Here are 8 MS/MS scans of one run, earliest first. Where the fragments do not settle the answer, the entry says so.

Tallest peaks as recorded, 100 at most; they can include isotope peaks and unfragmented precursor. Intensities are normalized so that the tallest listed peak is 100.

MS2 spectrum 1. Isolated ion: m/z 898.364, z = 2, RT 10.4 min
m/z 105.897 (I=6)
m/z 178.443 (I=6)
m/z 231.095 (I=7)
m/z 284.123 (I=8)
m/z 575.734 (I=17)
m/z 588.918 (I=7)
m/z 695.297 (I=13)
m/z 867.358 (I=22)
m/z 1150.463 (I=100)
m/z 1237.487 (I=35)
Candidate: ATEEQSPGEGDGNC[Methylthio]VTR
Match confidence: 0.90
Explained peaks: 695.297 -> y6+ | 1150.463 -> y11+ | 575.734 -> y11++ | 1237.487 -> y12+ | 284.123 -> b3-H2O+

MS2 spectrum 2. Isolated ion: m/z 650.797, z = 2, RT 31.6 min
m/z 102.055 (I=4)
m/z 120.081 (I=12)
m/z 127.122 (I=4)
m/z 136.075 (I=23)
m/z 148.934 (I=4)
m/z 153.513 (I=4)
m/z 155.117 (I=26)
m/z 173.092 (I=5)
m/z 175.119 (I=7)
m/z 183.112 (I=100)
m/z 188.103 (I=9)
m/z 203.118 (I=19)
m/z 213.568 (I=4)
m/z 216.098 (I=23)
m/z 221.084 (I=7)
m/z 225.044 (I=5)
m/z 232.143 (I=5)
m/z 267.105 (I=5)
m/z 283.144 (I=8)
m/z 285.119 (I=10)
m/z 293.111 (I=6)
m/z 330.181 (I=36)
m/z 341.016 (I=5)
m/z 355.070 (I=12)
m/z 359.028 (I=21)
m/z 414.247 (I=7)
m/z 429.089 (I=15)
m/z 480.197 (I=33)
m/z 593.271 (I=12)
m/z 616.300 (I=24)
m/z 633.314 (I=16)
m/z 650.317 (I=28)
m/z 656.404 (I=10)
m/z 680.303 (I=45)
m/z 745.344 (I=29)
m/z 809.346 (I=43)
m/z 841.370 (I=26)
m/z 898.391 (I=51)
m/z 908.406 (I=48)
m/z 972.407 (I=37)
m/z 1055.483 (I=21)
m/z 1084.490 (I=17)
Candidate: NTSVGPLYSGC[Methylthio]R isolated at M+1
Match confidence: 0.85
Explained peaks: 175.119 -> y1+ | 841.370 -> y7+ | 898.391 -> y8+ | 1084.490 -> y10+ | 593.271 -> y11++ | 216.098 -> b2+ | 285.119 -> b3-H2O+ | 188.103 -> a2+ | 136.075 -> imm(Y)

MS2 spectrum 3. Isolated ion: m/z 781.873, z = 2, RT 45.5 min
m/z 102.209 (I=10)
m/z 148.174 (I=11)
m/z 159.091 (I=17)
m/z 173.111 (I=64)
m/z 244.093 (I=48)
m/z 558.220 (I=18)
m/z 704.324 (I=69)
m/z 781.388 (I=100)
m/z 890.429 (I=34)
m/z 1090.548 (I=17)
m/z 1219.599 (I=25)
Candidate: DGAVESISVPDMVDK isolated at M+1
Match confidence: 0.90
Explained peaks: 704.324 -> y6+ | 890.429 -> y8+ | 1090.548 -> y10+ | 1219.599 -> y11+ | 244.093 -> b3+ | 558.220 -> internal-PDMVD

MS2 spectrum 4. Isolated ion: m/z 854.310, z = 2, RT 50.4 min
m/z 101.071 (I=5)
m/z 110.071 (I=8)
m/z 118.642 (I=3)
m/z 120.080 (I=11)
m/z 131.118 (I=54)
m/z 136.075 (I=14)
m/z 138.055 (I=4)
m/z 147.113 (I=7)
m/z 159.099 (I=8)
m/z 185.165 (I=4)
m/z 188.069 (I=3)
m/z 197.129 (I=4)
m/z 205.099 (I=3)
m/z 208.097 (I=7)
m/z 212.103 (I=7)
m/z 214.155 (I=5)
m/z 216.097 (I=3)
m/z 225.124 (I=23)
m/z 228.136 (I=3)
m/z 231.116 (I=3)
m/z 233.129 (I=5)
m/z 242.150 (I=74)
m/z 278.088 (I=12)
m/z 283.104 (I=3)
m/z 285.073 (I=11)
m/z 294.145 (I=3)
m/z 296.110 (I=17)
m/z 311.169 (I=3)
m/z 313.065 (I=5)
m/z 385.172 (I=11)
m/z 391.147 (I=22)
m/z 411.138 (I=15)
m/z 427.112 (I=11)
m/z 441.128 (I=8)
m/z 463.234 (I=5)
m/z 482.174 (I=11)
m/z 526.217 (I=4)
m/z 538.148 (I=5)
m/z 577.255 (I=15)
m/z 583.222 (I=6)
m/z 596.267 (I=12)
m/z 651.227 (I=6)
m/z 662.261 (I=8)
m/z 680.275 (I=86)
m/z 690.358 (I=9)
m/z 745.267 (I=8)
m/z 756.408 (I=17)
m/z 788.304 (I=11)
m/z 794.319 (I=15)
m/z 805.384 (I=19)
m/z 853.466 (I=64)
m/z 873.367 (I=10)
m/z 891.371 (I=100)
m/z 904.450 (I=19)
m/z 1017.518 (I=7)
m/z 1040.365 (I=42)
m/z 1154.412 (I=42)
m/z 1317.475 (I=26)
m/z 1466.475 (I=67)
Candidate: LQC[Methylthio]YNC[Methylthio]PNPTADC[Methylthio]K
Match confidence: 0.99
Explained peaks: 147.113 -> y1+ | 296.110 -> y2+ | 411.138 -> y3+ | 482.174 -> y4+ | 583.222 -> y5+ | 680.275 -> y6+ | 794.319 -> y7+ | 891.371 -> y8+ | 1040.365 -> y9+ | 1154.412 -> y10+ | 1317.475 -> y11+ | 1466.475 -> y12+ | 242.150 -> b2+ | 391.147 -> b3+ | 662.261 -> y6-H2O+ | 873.367 -> y8-H2O+ | 225.124 -> b2-NH3+ | 651.227 -> b5-NH3+ | 214.155 -> a2+ | 212.103 -> internal-PN | 285.073 -> internal-C[Methylthio]Y-CO | 313.065 -> internal-C[Methylthio]Y | 385.172 -> internal-PTAD | 427.112 -> internal-C[Methylthio]YN | 441.128 -> internal-QC[Methylthio]Y | 596.267 -> internal-PNPTAD | 101.071 -> imm(Q) | 136.075 -> imm(Y)

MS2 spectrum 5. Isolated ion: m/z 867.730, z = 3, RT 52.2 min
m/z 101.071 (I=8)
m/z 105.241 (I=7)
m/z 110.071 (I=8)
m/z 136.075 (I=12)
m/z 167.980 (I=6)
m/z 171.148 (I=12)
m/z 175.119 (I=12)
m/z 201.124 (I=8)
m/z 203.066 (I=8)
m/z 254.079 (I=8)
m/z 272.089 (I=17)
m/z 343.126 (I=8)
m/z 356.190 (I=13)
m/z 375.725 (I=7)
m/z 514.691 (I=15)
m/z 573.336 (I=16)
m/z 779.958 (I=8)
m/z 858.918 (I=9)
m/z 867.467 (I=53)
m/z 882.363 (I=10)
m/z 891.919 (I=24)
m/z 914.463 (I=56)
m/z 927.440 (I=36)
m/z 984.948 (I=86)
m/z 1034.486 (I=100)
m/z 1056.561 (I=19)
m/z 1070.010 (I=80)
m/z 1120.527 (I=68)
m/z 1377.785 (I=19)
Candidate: DSSATAVDAIC[Methylthio]THRPDPEDLGLDR isolated at M+1
Match confidence: 0.90
Explained peaks: 175.119 -> y1+ | 573.336 -> y5+ | 914.463 -> y8+ | 891.919 -> y15++ | 927.440 -> y16++ | 984.948 -> y17++ | 1034.486 -> y18++ | 1070.010 -> y19++ | 1120.527 -> y20++ | 203.066 -> b2+ | 272.089 -> b3-H2O+ | 343.126 -> b4-H2O+ | 110.071 -> imm(H)

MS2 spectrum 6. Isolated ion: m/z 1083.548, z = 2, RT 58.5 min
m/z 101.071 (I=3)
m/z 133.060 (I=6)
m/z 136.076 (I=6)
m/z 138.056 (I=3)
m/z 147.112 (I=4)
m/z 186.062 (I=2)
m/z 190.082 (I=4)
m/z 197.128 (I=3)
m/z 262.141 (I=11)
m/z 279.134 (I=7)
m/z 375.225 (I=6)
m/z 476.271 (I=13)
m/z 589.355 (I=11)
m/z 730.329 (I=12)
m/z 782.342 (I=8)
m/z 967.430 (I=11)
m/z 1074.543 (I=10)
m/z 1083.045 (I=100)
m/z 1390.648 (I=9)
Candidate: IDQSNSHANIFYSVLTIDK isolated at M+1
Match confidence: 0.90
Explained peaks: 147.112 -> y1+ | 262.141 -> y2+ | 375.225 -> y3+ | 476.271 -> y4+ | 589.355 -> y5+ | 782.342 -> b7+ | 967.430 -> b9+ | 1390.648 -> b12+ | 730.329 -> b13-H2O++ | 1074.543 -> parent-NH3++ | 1083.045 -> parent++ | 101.071 -> imm(Q) | 136.076 -> imm(Y)

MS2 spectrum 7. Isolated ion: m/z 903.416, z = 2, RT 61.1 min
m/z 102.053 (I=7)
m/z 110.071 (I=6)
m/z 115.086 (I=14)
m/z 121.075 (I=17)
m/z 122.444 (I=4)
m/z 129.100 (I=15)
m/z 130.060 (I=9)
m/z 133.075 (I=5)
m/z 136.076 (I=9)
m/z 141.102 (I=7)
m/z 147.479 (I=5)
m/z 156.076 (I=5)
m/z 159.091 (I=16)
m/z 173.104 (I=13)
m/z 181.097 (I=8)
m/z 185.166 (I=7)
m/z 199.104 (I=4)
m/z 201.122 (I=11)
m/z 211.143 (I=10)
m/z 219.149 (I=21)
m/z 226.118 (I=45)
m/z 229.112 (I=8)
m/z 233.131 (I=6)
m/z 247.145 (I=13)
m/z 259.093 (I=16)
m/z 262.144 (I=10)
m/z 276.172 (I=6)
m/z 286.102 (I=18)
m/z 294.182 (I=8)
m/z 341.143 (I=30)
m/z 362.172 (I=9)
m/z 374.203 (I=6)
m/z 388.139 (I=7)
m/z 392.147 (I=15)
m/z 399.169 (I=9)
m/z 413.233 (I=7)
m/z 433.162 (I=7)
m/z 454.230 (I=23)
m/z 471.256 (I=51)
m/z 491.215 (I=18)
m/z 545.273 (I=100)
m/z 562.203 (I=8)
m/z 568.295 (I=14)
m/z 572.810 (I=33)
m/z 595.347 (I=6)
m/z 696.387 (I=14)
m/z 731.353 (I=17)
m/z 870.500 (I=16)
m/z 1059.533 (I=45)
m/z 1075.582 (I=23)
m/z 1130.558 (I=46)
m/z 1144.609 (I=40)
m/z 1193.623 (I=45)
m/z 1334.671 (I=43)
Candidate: SSEEELAGVATWPWDK isolated at M+1
Match confidence: 0.80
Explained peaks: 262.144 -> y2+ | 545.273 -> y4+ | 731.353 -> y5+ | 1059.533 -> y9+ | 1130.558 -> y10+ | 433.162 -> b4+ | 562.203 -> b5+ | 286.102 -> b3-H2O+ | 388.139 -> internal-EEE | 399.169 -> internal-PWD | 159.091 -> imm(W)

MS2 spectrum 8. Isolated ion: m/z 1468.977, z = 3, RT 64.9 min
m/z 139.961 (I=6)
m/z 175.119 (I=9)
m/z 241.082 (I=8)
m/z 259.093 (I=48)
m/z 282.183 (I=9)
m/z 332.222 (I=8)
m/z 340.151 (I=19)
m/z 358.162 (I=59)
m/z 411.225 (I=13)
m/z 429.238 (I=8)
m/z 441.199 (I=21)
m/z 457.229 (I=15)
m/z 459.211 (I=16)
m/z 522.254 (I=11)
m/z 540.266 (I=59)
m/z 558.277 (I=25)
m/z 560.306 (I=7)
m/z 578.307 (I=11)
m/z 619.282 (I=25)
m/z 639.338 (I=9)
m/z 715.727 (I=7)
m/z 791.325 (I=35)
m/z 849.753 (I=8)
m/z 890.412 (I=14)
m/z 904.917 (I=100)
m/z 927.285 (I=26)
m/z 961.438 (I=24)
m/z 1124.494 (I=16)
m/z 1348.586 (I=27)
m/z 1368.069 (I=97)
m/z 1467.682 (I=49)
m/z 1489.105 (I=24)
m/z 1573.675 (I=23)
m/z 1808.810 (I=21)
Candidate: EEVVTVGNSVNEGLNQPTDDSC[Methylthio]FDPYTVSHYAVGDEWER isolated at M+1
Match confidence: 0.85
Explained peaks: 175.119 -> y1+ | 619.282 -> y4+ | 791.325 -> y6+ | 961.438 -> y8+ | 1124.494 -> y9+ | 1348.586 -> y11+ | 1808.810 -> y15+ | 904.917 -> y15++ | 1368.069 -> y23++ | 1489.105 -> y25++ | 259.093 -> b2+ | 358.162 -> b3+ | 457.229 -> b4+ | 558.277 -> b5+ | 241.082 -> b2-H2O+ | 340.151 -> b3-H2O+ | 540.266 -> b5-H2O+ | 639.338 -> b6-H2O+

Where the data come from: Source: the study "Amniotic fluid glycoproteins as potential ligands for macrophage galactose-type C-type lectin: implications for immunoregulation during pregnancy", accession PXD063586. Taxon: Homo sapiens. The study tests whether human amniotic fluid glycoproteins bind the macrophage galactose-type C-type lectin (MGL, CLEC10A), a possible immunoregulatory route during pregnancy. Amniotic fluid proteins were isolated by MGL pull-down and by the GalNAc-binding lectins WFL and VVL, and identified by LC-MS/MS. MGL-isolated proteins were also separated by gel into fractions. Sample conditions: material: amniotic fluid. Digestion: trypsin. Acquisition instrument: Orbitrap Exploris 480.